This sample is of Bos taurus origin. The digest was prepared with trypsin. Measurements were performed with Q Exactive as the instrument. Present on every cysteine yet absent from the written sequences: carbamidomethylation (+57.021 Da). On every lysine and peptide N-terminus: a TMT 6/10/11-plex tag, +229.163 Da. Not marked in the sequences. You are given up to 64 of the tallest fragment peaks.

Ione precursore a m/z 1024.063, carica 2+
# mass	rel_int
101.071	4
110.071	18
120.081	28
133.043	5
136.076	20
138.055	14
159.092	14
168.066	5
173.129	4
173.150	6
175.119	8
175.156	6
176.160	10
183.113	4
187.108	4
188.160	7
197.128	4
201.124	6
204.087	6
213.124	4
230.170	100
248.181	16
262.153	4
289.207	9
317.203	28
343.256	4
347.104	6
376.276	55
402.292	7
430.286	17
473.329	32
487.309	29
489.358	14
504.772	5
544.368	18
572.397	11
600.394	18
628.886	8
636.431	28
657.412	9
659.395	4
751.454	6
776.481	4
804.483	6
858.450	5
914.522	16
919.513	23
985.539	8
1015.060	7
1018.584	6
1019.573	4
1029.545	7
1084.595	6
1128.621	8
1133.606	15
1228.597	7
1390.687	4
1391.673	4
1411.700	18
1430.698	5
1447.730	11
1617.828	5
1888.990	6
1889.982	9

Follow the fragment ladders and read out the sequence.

At charge 2+, a precursor m/z of 1024.063 gives a neutral mass of 2046.111 Da.

We read the y series from the C-terminus, starting from water plus a proton (19.018):
y1 376.276: +357.258 = K(+229.16)
y2 489.358: +113.082 = L/I
y3 636.431: +147.073 = F
y4 751.454: +115.023 = D
y5 914.522: +163.068 = Y
y6 1029.545: +115.023 = D
y7 1128.621: +99.076 = V
y? 1447.730: +319.109 = a gap (residues unknown)
y? 1617.828: +170.098 = a gap that may be A + V, or G + L/I (this step gives no order)
Remaining mass between the last y ion and MH+: 429.29 = a gap that may be L/I + S, or T + V, after taking off the terminal +229.16 (this step gives no order)

b-ion series, N-terminus onward, starting at 1.007 (a proton):
b1 317.203: +316.196 = S with the terminal +229.16
b2 430.286: +113.083 = L/I
b3 487.309: +57.023 = G
b4 600.394: +113.085 = L/I
b5 657.412: +57.018 = G
b6 804.483: +147.071 = F
b7 919.513: +115.030 = D
b8 1018.584: +99.071 = V
b9 1133.606: +115.022 = D
b11 1411.700: +278.094 = a gap that may be D + Y, or F + M, or M + M(+15.99) (this step gives no order)
From the last b ion to the whole peptide (MH+, less water): 617.41 = a gap (residues unknown)

SLGIGFDVDYDFLK matches; calculated mass 2046.108 Da. The steps do not tell L from I, so the letters chosen there are not shown by the ladders.

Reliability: near certain, 99%
Assignments: [(230.170, "tag ion"), (376.276, "y1"), (487.309, "b3"), (120.081, "F immonium"), (636.431, "y3"), (317.203, "b1"), (919.513, "b7"), (136.076, "Y immonium"), (600.394, "b4"), (1411.700, "b11"), (430.286, "b2"), (914.522, "y5"), (1133.606, "b9"), (489.358, "y2"), (1447.730, "y10"), (572.397, "a4"), (289.207, "a1"), (657.412, "b5"), (1128.621, "y7"), (1029.545, "y6"), (402.292, "a2"), (1015.060, "precursor-H2O++"), (751.454, "y4"), (1018.584, "b8"), (804.483, "b6"), (1430.698, "y10-NH3"), (1617.828, "y12")]